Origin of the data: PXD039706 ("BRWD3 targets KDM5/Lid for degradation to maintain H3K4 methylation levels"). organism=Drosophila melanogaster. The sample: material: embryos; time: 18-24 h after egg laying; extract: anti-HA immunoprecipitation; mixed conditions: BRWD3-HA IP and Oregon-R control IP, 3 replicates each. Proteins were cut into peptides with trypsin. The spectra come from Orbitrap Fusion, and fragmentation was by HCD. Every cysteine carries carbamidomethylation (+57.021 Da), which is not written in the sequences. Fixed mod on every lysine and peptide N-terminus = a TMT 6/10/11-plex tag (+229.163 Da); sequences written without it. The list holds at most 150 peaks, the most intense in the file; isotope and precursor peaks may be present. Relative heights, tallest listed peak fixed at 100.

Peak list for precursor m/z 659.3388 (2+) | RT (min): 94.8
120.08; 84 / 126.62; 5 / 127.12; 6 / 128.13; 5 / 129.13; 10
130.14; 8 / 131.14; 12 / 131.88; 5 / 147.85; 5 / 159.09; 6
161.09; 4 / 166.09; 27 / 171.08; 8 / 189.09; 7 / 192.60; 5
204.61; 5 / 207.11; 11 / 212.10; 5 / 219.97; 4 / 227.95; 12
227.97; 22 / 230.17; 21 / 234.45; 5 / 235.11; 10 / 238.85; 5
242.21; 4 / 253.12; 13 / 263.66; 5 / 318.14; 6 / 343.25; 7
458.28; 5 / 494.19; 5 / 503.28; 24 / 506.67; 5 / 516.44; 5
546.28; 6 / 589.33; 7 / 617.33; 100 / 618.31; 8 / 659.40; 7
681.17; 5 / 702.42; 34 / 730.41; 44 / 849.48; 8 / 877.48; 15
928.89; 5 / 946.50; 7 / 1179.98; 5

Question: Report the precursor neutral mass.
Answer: Neutral mass = 2 × (m/z − 1.00728) = 1316.663 Da.

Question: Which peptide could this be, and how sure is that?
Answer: LCNIFSTSF [secure]

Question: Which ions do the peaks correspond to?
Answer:
| m/z | ion |
|---|---|
| 166.09 | y1 |
| 253.12 | y2 |
| 343.25 | b1 |
| 503.28 | b2 |
| 617.33 | b3 |
| 730.41 | b4 |
| 877.48 | b5 |
| 235.11 | y2-18 |
| 946.50 | b6-18 |
| 589.33 | a3 |
| 702.42 | a4 |
| 849.48 | a5 |
| 161.09 | int(ST-28) |
| 171.08 | int(ST-18) |
| 189.09 | int(ST) |
| 120.08 | F immonium |
| 230.17 | whole tag |
| 127.12 | reporter ion |
| 128.13 | reporter ion |
| 129.13 | reporter ion |
| 130.14 | reporter ion |
| 131.14 | reporter ion |

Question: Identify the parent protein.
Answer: DNA topoisomerase 2 (Top2, P15348), residues 150 to 158.

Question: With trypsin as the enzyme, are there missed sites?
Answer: Missed sites: 0.

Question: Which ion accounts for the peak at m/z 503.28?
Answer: m/z 503.28, ion b2, the first 2 residues (LC), charge 1+.